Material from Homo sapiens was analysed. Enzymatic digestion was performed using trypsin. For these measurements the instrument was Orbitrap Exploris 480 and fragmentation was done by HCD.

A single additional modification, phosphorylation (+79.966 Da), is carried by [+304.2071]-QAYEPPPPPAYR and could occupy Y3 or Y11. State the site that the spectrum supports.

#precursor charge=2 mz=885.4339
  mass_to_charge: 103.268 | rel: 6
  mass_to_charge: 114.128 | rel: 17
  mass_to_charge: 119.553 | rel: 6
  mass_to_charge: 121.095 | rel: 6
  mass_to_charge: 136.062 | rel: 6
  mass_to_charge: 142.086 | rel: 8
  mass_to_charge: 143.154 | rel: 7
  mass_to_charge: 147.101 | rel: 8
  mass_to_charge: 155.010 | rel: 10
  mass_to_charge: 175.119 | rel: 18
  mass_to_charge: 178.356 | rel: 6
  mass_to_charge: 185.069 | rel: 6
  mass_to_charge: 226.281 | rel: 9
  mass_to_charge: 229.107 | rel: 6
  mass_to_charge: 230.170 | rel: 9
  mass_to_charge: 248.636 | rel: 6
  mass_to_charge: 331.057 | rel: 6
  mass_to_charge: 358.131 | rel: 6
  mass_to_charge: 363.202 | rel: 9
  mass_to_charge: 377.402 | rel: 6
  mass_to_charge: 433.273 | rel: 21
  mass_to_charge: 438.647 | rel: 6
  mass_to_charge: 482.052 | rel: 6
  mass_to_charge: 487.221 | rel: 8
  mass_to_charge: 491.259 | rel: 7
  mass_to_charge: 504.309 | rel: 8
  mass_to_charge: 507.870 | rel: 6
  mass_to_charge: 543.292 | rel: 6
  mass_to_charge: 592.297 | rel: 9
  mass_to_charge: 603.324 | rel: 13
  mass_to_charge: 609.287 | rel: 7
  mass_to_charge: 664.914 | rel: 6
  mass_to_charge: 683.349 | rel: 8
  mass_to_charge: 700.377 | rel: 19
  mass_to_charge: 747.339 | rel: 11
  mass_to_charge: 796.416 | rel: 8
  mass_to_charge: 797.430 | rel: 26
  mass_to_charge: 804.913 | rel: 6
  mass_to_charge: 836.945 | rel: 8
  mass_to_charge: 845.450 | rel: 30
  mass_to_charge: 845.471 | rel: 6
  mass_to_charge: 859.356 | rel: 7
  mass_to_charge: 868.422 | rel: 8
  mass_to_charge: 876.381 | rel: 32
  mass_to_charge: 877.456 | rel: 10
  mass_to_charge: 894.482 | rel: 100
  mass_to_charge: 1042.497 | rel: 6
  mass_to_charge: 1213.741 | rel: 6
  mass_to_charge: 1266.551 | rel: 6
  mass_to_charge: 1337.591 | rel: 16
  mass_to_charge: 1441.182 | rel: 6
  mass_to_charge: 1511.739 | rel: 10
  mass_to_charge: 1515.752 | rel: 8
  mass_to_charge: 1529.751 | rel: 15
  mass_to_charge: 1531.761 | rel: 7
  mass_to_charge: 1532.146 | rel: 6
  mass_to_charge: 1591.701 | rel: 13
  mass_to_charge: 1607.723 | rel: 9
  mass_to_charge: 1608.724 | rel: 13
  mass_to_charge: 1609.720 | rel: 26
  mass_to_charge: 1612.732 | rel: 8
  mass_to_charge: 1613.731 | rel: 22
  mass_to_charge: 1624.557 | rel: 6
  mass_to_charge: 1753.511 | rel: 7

The observation of y7 at 797.430, b4 at 876.381 and y8 at 894.482 is consistent with Y3 and inconsistent with Y11. [+304.2071]-QAY[+79.9663]EPPPPPAYR, with Y3 as the site.

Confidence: 99%
What each peak is:
- 175.119: y1
- 603.324: y5
- 700.377: y6
- 797.430: y7
- 894.482: y8
- 1266.551: y10
- 1337.591: y11
- 433.273: b1
- 504.309: b2
- 747.339: b3
- 876.381: b4
- 683.349: y6-NH3
- 877.456: y8-NH3
- 859.356: b4-NH3
- 363.202: int(PPPA)